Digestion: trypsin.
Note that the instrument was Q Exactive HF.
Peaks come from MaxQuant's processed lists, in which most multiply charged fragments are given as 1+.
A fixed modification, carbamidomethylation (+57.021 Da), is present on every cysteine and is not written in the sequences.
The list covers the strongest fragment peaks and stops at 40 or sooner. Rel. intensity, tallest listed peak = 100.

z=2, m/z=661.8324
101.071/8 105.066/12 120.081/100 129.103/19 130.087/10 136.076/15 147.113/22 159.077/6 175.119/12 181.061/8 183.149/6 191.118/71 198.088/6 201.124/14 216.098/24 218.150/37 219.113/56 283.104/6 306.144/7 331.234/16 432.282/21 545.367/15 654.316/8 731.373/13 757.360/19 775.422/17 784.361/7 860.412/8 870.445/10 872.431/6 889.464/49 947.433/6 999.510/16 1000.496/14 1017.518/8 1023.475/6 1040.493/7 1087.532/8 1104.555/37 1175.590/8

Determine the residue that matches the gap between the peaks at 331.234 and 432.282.
Measured gap 101.048 versus residue mass 101.048: a match to threonine (T).

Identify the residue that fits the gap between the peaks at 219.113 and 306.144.
Difference 87.031, in line with serine (S) (residue mass 87.032).

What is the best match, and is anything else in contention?
- FASQNDDLTIAK | very strong, 99%

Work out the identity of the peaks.
imm Q = 101.071; imm F = 120.081; y1-H2O = 129.103; y1-NH3 = 130.087; y1 = 147.113; internal-AS = 159.077; a2 = 191.118; internal-SQ-H2O = 198.088; y2-NH3 = 201.124; internal-SQ = 216.098; y2 = 218.150; b2 = 219.113; b3 = 306.144; y3 = 331.234; y4 = 432.282; y5 = 545.367; y7 = 775.422; y8-NH3 = 872.431; y8 = 889.464; y9-H2O = 999.510; y9-NH3 = 1000.496; y9 = 1017.518; y10-NH3 = 1087.532; y10 = 1104.555; y11 = 1175.590

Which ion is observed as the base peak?
At m/z 120.081: imm F, corresponding to the immonium ion of phenylalanine.

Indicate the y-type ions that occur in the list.
y1, y2, y3, y4, y5, y7, y8, y9, y10 and y11.

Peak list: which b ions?
b2 and b3.